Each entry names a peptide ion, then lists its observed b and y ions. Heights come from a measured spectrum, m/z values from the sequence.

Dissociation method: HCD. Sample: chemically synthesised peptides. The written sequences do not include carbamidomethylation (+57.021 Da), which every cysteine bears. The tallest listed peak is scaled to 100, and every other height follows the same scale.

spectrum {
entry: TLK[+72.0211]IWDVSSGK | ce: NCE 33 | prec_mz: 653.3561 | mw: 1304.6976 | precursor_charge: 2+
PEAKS
m/z 147.113, Int. 11.3 (y1)
m/z 204.134, Int. 9.7 (y2)
m/z 215.139, Int. 15.8 (b2)
m/z 291.166, Int. 20.2 (y3)
m/z 378.198, Int. 34.0 (y4)
m/z 415.255, Int. 49.0 (b3)
m/z 477.267, Int. 28.8 (y5)
m/z 528.339, Int. 1.9 (b4)
m/z 546.290, Int. 2.9 (y9^2)
m/z 592.294, Int. 28.2 (y6)
m/z 778.373, Int. 100.0 (y7)
m/z 891.457, Int. 75.2 (y8)
m/z 1091.573, Int. 50.5 (y9)
}

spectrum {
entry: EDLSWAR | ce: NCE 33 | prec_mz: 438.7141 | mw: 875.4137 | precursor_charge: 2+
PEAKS
m/z 175.119, Int. 62.8 (y1)
m/z 245.077, Int. 16.8 (b2)
m/z 246.156, Int. 45.2 (y2)
m/z 432.235, Int. 57.8 (y3)
m/z 519.267, Int. 100.0 (y4)
m/z 632.352, Int. 34.3 (y5)
m/z 747.378, Int. 12.0 (y6)
}

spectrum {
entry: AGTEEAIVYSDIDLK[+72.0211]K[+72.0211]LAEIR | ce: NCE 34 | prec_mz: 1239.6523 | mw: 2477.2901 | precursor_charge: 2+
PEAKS
m/z 175.119, Int. 50.1 (y1)
m/z 230.114, Int. 14.5 (b3)
m/z 288.203, Int. 47.1 (y2)
m/z 359.156, Int. 8.8 (b4)
m/z 417.246, Int. 16.7 (y3)
m/z 488.199, Int. 23.1 (b5)
m/z 488.283, Int. 24.2 (y4)
m/z 559.236, Int. 48.9 (b6)
m/z 601.367, Int. 18.0 (y5)
m/z 672.320, Int. 26.7 (b7)
m/z 801.483, Int. 32.2 (y6)
m/z 1001.599, Int. 21.5 (y7)
m/z 1114.683, Int. 60.8 (y8)
m/z 1229.710, Int. 35.8 (y9)
m/z 1342.794, Int. 38.2 (y10)
m/z 1457.821, Int. 26.4 (y11)
m/z 1544.853, Int. 72.9 (y12)
m/z 1707.916, Int. 100.0 (y13)
m/z 1806.985, Int. 65.0 (y14)
m/z 1920.069, Int. 20.7 (y15)
}

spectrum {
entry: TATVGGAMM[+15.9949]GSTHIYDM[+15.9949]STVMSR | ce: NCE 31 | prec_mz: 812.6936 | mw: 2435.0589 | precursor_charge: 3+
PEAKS
m/z 173.092, Int. 100.0 (b2)
m/z 175.119, Int. 24.5 (y1)
m/z 262.151, Int. 16.5 (y2)
m/z 274.140, Int. 76.4 (b3)
m/z 297.157, Int. 3.9 (y5^2)
m/z 373.208, Int. 13.1 (b4)
m/z 393.191, Int. 22.5 (y3)
m/z 414.191, Int. 5.0 (y7^2)
m/z 430.230, Int. 13.1 (b5)
m/z 492.260, Int. 7.0 (y4)
m/z 593.308, Int. 12.1 (y5)
m/z 678.308, Int. 4.7 (y11^2)
m/z 680.340, Int. 9.6 (y6)
m/z 772.348, Int. 5.2 (y13^2)
m/z 800.858, Int. 15.8 (y14^2)
m/z 805.353, Int. 3.9 (b16^2)
m/z 827.375, Int. 21.5 (y7)
m/z 836.364, Int. 2.0 (b9)
m/z 874.376, Int. 31.8 (y15^2)
m/z 893.386, Int. 5.2 (b10)
m/z 939.896, Int. 10.6 (y16^2)
m/z 942.402, Int. 19.6 (y8)
m/z 975.415, Int. 4.9 (y17^2)
m/z 1003.926, Int. 13.4 (y18^2)
m/z 1032.436, Int. 78.5 (y19^2)
m/z 1081.970, Int. 13.0 (y20^2)
m/z 1105.465, Int. 18.3 (y9)
m/z 1132.494, Int. 6.8 (y21^2)
m/z 1218.524, Int. 11.0 (b13)
m/z 1218.549, Int. 11.0 (y10)
m/z 1355.608, Int. 13.4 (y11)
}

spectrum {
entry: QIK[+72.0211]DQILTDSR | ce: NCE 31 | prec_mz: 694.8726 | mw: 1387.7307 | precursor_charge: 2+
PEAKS
m/z 175.119, Int. 38.8 (y1)
m/z 242.150, Int. 17.9 (b2)
m/z 262.151, Int. 100.0 (y2)
m/z 442.266, Int. 7.2 (b3)
m/z 456.263, Int. 2.8 (b7^2)
m/z 474.243, Int. 0.4 (y8^2)
m/z 478.226, Int. 37.3 (y4)
m/z 557.293, Int. 11.5 (b4)
m/z 564.301, Int. 6.7 (b9^2)
m/z 574.301, Int. 4.2 (y9^2)
m/z 591.310, Int. 50.3 (y5)
m/z 704.394, Int. 17.6 (y6)
m/z 832.452, Int. 26.1 (y7)
m/z 911.520, Int. 1.1 (b7)
m/z 947.479, Int. 54.6 (y8)
m/z 1012.567, Int. 2.0 (b8)
m/z 1127.594, Int. 1.7 (b9)
m/z 1147.595, Int. 51.1 (y9)
m/z 1260.679, Int. 1.1 (y10)
}

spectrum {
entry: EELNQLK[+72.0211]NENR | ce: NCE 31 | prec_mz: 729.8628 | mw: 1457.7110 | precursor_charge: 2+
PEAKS
m/z 175.119, Int. 34.7 (y1)
m/z 259.092, Int. 100.0 (b2)
m/z 289.162, Int. 17.2 (y2)
m/z 366.685, Int. 2.0 (y5^2)
m/z 418.204, Int. 10.4 (y3)
m/z 486.219, Int. 10.2 (b4)
m/z 521.264, Int. 3.1 (b8^2)
m/z 532.247, Int. 33.9 (y4)
m/z 544.278, Int. 0.3 (y8^2)
m/z 585.786, Int. 2.2 (b9^2)
m/z 732.363, Int. 46.0 (y5)
m/z 845.448, Int. 36.7 (y6)
m/z 973.506, Int. 4.5 (y7)
m/z 1087.549, Int. 5.8 (y8)
}